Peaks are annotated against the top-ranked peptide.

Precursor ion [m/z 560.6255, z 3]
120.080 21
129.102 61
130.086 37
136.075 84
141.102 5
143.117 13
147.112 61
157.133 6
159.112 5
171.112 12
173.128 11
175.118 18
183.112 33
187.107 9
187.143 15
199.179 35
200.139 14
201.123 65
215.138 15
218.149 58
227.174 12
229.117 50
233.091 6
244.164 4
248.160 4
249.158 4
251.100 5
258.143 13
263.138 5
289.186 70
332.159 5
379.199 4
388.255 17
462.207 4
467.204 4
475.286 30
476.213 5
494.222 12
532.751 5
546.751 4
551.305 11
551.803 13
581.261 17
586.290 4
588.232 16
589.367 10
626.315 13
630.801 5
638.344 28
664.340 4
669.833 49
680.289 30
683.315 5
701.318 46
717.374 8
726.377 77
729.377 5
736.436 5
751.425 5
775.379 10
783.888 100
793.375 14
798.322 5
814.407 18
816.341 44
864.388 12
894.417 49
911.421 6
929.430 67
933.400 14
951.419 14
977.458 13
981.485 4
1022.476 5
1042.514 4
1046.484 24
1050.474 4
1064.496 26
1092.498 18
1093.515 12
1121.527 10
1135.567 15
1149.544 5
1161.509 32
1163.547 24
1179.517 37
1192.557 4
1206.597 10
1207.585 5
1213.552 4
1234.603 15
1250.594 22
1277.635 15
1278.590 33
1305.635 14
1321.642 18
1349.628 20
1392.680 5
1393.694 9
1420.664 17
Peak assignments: {"783.888": "y14++", "136.075": "Y immonium", "726.377": "y13++", "289.186": "y3", "929.430": "b8", "201.123": "a2", "147.112": "y1", "129.102": "y1-H2O", "218.149": "y2", "229.117": "b2", "669.833": "y12++", "130.086": "y1-NH3", "475.286": "y5", "638.344": "y6", "814.407": "b7", "1321.642": "y12-NH3", "388.255": "y4", "1234.603": "y11-NH3", "200.139": "y2-H2O", "258.143": "int(SVA)", "143.117": "int(VA-CO)", "626.315": "y11++", "171.112": "int(VA)", "775.379": "y14-NH3++", "187.107": "int(SV)", "717.374": "y13-H2O++", "911.421": "b8-H2O", "233.091": "int(YS-H2O)", "251.100": "int(YS)", "159.112": "int(SV-CO)", "751.425": "y7", "981.485": "y9", "1042.514": "b9"}
Best hit: IDLSNRDDIYSVAAK (prob. 0.99)
PTMs: none | Formula: C72H118N20O26 | Matched intensity: 52% | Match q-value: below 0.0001 | From protein: Uncharacterized protein (MEDL_32230, A0A8S3SCU9) | Species: Mytilus edulis | Observed mass: 1678.855 Da | Stretches of unproven order: N5-R6

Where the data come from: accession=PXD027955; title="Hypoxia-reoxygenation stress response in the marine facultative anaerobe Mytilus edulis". Sample source (organism): Mytilus edulis. Experimental condition: material: digestive gland mitochondria; extract: phosphoprotein enrichment; treatment: normoxic control. The protease used was trypsin. Instrument | Q Exactive.